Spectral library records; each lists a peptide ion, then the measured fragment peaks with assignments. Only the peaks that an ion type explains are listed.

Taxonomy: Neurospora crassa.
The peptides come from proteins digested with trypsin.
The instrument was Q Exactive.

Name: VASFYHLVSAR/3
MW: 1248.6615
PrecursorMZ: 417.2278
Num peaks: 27
110.072 66 imm(H)
112.087 6 imm(R-NH3)
120.081 100 imm(F)
131.082 2 internal-AS-CO
136.076 45 imm(Y)
143.118 44 a2
158.093 12 y1-NH3
159.077 7 internal-AS
171.113 18 b2
175.119 40 y1
207.113 53 internal-SF-CO
223.155 13 internal-HL-CO
229.130 3 y2-NH3
235.108 10 internal-SF
246.157 7 y2
251.151 17 internal-HL
301.130 18 internal-YH
316.162 7 y3-NH3
333.188 20 y3
341.704 35 y6^2+
350.220 3 internal-HLV
414.213 2 internal-YHL
415.226 3 y4-NH3
423.236 4 y7^2+
432.257 53 y4
682.400 42 y6
845.461 23 y7
Est. probability: 0.99